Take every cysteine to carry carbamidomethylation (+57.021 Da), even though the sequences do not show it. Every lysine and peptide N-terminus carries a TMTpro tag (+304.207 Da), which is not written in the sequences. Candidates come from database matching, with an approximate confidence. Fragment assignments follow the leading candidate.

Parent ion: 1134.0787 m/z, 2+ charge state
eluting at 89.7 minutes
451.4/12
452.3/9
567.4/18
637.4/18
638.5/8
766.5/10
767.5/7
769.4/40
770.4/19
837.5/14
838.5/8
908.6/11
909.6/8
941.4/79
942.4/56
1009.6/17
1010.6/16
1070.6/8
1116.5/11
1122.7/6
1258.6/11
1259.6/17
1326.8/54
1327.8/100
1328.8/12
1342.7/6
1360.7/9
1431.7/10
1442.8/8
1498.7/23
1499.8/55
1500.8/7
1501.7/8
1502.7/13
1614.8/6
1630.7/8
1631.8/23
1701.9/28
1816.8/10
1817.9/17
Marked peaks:
451.4 → y1
452.3 → b1
567.4 → b2
637.4 → y2
638.5 → y2 M+1
766.5 → y3
769.4 → b4
770.4 → b4 M+1
837.5 → y4
838.5 → y4 M+1
908.6 → y5
941.4 → b6
942.4 → b6 M+1
1009.6 → y6
1122.7 → y7
1258.6 → b9
1326.8 → y9
1342.7 → b10-17
1498.7 → y11
1501.7 → b12
1630.7 → b13
1816.8 → b14
Putative IDs:
#1 FDSDGDGFITAAEWK [0.99]
Modifications: only the fixed ones
Monoisotopic mass: 2266.1403 Da
Error: +1.1 ppm
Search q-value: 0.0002
Protein: Putative calcium-binding protein (KY5_5614c, A0A291QGA5)
Protein positions: 14-28
Precursor neutral mass: 2266.143 Da
Order taken from the database: S3-D4, G5-D6, G7-F8

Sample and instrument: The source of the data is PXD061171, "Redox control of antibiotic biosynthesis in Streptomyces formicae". Taxon: Streptomyces formicae. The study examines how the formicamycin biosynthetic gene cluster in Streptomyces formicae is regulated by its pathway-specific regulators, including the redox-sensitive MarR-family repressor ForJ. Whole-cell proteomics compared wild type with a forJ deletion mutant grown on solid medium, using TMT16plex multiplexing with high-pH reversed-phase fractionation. Conditions of this sample: material: whole-cell biomass; medium: SFM agar; time: 5 days growth. Digestion protease: trypsin. MS instrument: Orbitrap Eclipse | fragmentation: CID. Fragment m/z values are accurate only to about 0.5.